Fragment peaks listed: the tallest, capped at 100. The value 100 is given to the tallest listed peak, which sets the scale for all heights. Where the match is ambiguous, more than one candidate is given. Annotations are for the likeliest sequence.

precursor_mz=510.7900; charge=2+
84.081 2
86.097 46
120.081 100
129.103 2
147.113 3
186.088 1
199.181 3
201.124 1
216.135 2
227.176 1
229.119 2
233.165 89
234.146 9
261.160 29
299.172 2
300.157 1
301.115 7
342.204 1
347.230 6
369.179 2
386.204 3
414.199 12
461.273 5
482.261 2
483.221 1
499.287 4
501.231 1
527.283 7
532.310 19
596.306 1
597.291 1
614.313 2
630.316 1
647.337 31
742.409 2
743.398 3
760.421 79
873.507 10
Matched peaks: 147.113 y1 +K, 234.146 y2 +S, 347.230 y3 +L, 461.273 y4 +N, 532.310 y5 +A, 647.337 y6 +D, 760.421 y7 +L, 873.507 y8 +L, 261.160 b2 +FL, 129.103 y1-H2O, 216.135 y2-H2O, 630.316 y6-NH3, 742.409 y7-H2O, 743.398 y7-NH3, 233.165 a2, 186.088 int(AN), 199.181 int(LL-CO), 201.124 int(LS), 227.176 int(LL), 229.119 int(LD), 299.172 int(ANL), 300.157 int(LDA), 301.115 int(DAN), 342.204 int(LLD), 386.204 int(ANLS), 414.199 int(LDAN), 84.081 imm K-NH3, 86.097 imm L/I, 120.081 imm F
Assignment: FLLDANLSK 99%
Modified residues: none; Chemical formula: C47H77N11O14; Monoisotopic mass: 1019.5651 Da; Share of listed intensity explained: 96%; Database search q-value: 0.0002; Precursor neutral mass: 1019.565 Da

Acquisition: Taxon: Enterobacter cloacae. Experimental condition: strain: ATCC 23355; material: cell lysate; extract: streptavidin enrichment of click-labelled proteins. Proteins were subjected to digestion with trypsin. Recorded on Q Exactive Plus. These are deconvoluted peaks, so an ion of higher charge, the precursor included, can appear at its 1+ m/z.